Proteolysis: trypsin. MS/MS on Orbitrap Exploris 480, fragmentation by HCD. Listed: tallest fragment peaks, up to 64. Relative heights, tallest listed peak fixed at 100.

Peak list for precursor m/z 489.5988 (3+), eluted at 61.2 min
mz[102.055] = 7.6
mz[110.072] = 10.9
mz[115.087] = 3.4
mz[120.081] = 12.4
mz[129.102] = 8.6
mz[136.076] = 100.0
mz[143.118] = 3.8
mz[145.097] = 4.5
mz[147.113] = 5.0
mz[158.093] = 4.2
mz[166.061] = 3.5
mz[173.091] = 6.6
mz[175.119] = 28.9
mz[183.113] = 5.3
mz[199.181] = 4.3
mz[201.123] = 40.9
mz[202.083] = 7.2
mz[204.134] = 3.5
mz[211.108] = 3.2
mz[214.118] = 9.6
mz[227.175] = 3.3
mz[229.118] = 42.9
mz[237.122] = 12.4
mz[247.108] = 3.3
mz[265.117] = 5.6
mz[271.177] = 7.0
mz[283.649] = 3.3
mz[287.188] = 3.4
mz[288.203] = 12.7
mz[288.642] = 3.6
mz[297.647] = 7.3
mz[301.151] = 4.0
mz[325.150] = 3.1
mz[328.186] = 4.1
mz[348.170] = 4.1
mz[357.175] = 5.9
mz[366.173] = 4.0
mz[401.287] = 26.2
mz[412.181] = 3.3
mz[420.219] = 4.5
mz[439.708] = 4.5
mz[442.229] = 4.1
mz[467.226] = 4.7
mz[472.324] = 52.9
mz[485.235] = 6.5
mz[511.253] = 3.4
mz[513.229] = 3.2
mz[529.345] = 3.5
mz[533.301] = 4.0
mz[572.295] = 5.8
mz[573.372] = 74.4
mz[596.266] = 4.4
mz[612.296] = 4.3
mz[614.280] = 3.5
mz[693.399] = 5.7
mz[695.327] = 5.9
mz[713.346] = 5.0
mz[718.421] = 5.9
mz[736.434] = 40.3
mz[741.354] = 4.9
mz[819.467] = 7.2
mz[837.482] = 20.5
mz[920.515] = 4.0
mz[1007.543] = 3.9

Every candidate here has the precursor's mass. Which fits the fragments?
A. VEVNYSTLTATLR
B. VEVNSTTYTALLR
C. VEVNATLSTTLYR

B. Matched b and y ions stand at 5 for A, 11 for B and 4 for C.

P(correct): 0.99
Peak annotations: immonium E (102.06), immonium Y (136.08), internal-TA-CO (145.10), y1-NH3 (158.09), internal-TA (173.09), y1 (175.12), internal-LL-CO (199.18), a2 (201.12), internal-NS (202.08), b2-H2O (211.11), internal-VN (214.12), internal-LL (227.18), b2 (229.12), internal-TY-CO (237.12), internal-TY-H2O (247.11), internal-TY (265.12), y2-NH3 (271.18), y5++ (287.19), y2 (288.20), internal-VNS (301.15), b3 (328.19), y3 (401.29), b4 (442.23), y4 (472.32), b5-H2O (511.25), y5 (573.37), b6-H2O (612.30), b7-H2O (713.35), y6-H2O (718.42), y6 (736.43), y7-H2O (819.47), y7 (837.48), y8-H2O (920.52), y9-H2O (1007.54)